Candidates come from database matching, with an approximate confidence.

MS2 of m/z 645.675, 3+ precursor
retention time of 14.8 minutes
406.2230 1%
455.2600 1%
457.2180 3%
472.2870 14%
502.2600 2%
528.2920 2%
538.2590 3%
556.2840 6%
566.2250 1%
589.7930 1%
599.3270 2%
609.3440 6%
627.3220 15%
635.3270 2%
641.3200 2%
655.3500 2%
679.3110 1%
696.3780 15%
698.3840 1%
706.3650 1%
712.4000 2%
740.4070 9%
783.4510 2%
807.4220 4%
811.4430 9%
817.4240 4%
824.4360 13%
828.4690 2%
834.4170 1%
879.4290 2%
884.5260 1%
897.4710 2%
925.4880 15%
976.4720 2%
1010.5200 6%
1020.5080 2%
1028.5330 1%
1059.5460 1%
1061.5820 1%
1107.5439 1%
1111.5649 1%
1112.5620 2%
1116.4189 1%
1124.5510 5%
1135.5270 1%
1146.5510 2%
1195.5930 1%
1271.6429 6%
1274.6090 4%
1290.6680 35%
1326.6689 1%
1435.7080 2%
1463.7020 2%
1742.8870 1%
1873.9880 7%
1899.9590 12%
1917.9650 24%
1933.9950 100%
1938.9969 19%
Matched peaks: {"472.2870": "y4", "609.3440": "y5 +H", "696.3780": "y6 +S", "824.4360": "y7 +Q", "1010.5200": "y8 +W", "1124.5510": "y9 +N", "1195.5930": "y10 +A", "457.2180": "b4", "556.2840": "b5 +V", "627.3220": "b6 +A", "740.4070": "b7 +L", "811.4430": "b8 +A", "406.2230": "b8++", "925.4880": "b9 +N", "1111.5649": "b10 +W", "1326.6689": "b12 +QS", "1463.7020": "b13 +H", "455.2600": "y4-NH3", "807.4220": "y7-NH3", "1107.5439": "y9-NH3", "589.7930": "y10-NH3++", "1290.6680": "y11-H2O", "1742.8870": "b16-H2O", "528.2920": "a5", "599.3270": "a6", "783.4510": "a8"}
Candidate peptides:
1. RGDQVALANWQSHPSLR	very high
Explained intensity: 44%; Bonds covered: 10 of 16; Protein's organism: Mus musculus

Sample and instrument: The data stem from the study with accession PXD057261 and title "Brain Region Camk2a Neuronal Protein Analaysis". In terms of species, the sample is from Mus musculus. Sample details: extract: BONCAT-labelled protein enrichment (DBCO beads). The proteins were cleaved with trypsin. Instrument = timsTOF Pro.